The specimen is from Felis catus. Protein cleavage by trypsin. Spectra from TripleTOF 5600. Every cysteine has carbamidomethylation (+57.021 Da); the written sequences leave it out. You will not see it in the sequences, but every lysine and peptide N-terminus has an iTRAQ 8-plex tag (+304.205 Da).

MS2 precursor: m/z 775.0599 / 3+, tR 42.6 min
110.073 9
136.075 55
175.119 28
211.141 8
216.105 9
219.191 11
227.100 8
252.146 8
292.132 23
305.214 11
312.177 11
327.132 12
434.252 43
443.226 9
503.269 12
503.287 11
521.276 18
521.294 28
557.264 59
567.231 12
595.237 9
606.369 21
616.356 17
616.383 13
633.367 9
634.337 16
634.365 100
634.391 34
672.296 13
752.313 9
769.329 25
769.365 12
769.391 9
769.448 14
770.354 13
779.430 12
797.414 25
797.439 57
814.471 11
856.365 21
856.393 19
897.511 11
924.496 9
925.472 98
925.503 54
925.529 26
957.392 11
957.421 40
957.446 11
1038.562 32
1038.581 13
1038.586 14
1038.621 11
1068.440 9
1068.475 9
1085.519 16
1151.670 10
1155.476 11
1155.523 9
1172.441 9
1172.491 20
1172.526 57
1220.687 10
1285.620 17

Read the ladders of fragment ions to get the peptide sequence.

A neutral mass of 2322.158 Da follows from the precursor at m/z 775.0599 with charge 3+.

y series, read from the C-terminus, starting from water plus a proton (19.018):
y1 175.119: +156.101 = R
y2 312.177: +137.058 = H
y3 443.226: +131.049 = M
y4 557.264: +114.038 = N
y5 672.296: +115.032 = D
y6 769.329: +97.033 = P
y7 856.365: +87.036 = S
y8 957.421: +101.056 = T
y10 1172.526: +215.105 = a gap (could be N + T, or Q + S, in either order)
y11 1285.620: +113.094 = L/I
What remains between the final y ion and the whole peptide (MH+)? 1037.55 = an unresolved gap

Reading the b ions from the N-terminus, with a proton (1.007) as the start:
b1 434.252: +433.245 = E with the terminal +304.21
b2 521.294: +87.042 = S
b3 634.365: +113.071 = L/I
b4 797.439: +163.074 = Y
b5 925.503: +128.064 = Q
b6 1038.581: +113.078 = L/I
b7 1151.670: +113.089 = L/I

Reading, N- to C-terminus: ESLYQLL[215.105]TSPDNMHR (unresolved stretches are given as masses). Leu and Ile weigh the same, so both are written L.

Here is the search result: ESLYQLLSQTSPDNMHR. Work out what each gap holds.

215.105 = SQ (calculated 215.091)
Whole peptide: calculated 2322.158 Da, measured 2322.158.

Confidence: firm, 99%
Labelled peaks: 175.119 = y1 | 312.177 = y2 | 443.226 = y3 | 557.264 = y4 | 672.296 = y5 | 769.329 = y6 | 856.365 = y7 | 957.421 = y8 | 1172.526 = y10 | 1285.620 = y11 | 434.252 = b1 | 521.294 = b2 | 634.365 = b3 | 797.439 = b4 | 925.503 = b5 | 1038.581 = b6 | 1151.670 = b7 | 752.313 = y6-NH3 | 1068.440 = y9-NH3 | 1155.476 = y10-NH3 | 503.269 = b2-H2O | 616.356 = b3-H2O | 779.430 = b4-H2O | 1220.687 = b8-H2O | 606.369 = a3 | 769.448 = a4 | 769.391 = p-NH3+++ | 292.132 = int YQ | 327.132 = int PDN | 110.073 = imm(H) | 136.075 = imm(Y) | 305.214 = tag ion